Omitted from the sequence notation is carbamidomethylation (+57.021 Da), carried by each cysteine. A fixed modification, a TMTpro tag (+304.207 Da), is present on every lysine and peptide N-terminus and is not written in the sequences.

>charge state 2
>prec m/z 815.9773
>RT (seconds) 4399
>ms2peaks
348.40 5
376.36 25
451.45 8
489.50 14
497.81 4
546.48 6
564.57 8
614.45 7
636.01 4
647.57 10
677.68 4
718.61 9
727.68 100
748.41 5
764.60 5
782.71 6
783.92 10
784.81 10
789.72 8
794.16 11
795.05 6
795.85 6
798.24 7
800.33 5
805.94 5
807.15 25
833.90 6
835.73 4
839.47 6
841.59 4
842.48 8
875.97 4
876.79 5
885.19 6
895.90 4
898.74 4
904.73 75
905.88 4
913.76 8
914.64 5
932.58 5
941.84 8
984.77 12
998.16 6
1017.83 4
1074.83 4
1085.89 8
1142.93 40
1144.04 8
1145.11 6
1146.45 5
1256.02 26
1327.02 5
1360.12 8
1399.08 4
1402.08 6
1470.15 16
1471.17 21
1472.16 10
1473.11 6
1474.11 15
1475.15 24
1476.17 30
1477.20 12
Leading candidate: ALGTAADLGTLAPR
Estimated probability: 0.99
PTMs: only the fixed ones; Monoisotopic mass: 1629.9375 Da; Mass error: +1.6 ppm; Precursor neutral mass: 1629.940 Da; Order not fixed by the main ion series: T10-A12, P13-R14
Ions assigned: y6 614.45, y7 +L 727.68, y9 +AD 913.76, y10 +A 984.77, y11 +T 1085.89, y12 +G 1142.93, y13 +L 1256.02, b1 +A 376.36, b2 +L 489.50, b3 +G 546.48, b4 +T 647.57, b5 +A 718.61, b6 +A 789.72, b7 +D 904.73, b8 +L 1017.83, b9 +G 1074.83, b12 +TLA 1360.12, a1 348.40, a7 876.79, parent-H2O 2+ 807.15, b7 13C 905.88, y9 13C 914.64, y12 13C 1144.04

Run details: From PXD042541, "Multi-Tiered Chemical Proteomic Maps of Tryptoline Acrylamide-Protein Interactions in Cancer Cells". Sample origin: Homo sapiens. Human cancer cells treated with alkynylated stereoprobes; labelled proteins enriched and analysed by multiplexed chemoproteomic LC-MS/MS on Orbitrap Fusion/Eclipse. Experimental condition: strain: Ramos; material: cells. Digestion of the proteins employed trypsin. Tandem mass spectra were obtained by CID. Low-resolution MS/MS; allow 0.5 m/z on fragment masses.